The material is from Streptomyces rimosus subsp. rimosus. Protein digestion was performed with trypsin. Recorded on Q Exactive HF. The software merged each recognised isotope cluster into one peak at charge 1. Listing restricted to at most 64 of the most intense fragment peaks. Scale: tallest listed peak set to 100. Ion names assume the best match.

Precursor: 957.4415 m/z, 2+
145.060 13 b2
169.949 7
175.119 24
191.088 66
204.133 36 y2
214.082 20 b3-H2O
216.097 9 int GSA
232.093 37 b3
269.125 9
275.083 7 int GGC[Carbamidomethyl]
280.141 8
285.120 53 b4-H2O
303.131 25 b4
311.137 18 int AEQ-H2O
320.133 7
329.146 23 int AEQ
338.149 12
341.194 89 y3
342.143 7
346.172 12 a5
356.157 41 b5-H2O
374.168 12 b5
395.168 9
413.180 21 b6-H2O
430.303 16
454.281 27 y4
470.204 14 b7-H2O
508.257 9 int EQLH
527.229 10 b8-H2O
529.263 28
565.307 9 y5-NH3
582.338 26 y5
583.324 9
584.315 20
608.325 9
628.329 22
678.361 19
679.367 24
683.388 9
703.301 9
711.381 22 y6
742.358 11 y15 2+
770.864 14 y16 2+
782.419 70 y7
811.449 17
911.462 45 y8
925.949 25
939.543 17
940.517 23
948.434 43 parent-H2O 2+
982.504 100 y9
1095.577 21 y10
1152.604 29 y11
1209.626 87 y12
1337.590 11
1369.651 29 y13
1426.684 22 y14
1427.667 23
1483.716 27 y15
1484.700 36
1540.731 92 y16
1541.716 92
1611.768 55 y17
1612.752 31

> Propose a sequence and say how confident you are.
  SGSAAGGGC[Carbamidomethyl]GGLAEAEQLHGK: near certain, 99%

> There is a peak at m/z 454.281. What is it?
m/z 454.281 is due to y4, that is, the last 4 residues (LHGK), charge 1+.

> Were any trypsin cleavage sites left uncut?
The peptide contains none.